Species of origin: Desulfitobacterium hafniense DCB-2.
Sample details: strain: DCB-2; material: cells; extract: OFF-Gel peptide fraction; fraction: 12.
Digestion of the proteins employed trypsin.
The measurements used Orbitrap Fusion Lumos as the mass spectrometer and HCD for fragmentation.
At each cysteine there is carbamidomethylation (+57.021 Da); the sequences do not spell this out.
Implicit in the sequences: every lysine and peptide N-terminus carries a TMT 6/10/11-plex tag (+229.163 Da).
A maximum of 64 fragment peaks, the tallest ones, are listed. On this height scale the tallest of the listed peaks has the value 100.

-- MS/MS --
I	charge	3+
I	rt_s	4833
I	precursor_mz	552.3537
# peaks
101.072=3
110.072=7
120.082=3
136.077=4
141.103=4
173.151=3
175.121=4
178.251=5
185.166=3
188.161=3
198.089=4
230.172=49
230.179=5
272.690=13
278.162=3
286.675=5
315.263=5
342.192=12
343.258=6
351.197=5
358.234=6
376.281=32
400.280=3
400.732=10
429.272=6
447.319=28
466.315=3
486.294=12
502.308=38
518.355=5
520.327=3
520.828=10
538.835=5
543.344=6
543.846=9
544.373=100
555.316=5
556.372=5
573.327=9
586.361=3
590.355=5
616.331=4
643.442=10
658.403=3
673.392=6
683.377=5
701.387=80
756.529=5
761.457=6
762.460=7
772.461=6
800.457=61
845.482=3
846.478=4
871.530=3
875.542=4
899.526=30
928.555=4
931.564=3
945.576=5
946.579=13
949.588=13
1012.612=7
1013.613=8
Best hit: QAGSQVVLVPAK, probability 99%
Mods: only the fixed ones
Matched intensity: 66%
Bonds covered: 11 of 11
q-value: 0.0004
Taxon: Desulfitobacterium hafniense
Neutral mass: 1654.039 Da
Order taken from the database: none
Labelled peaks: y3 = 544.373, b5 = 701.387, b6 = 800.457, tag ion = 230.172, y1 = 376.281, b7 = 899.526, y2 = 447.319, y3++ = 272.690, b3 = 486.294, y4 = 643.442, b4 = 573.327, b8 iso1 = 1013.613, b8 = 1012.612, a5 = 673.392, a6 = 772.461, b1 = 358.234, b2 = 429.272, b4-H2O = 555.316, y5 = 756.529, b5-H2O = 683.377, a7 = 871.530, Imm-Q = 101.072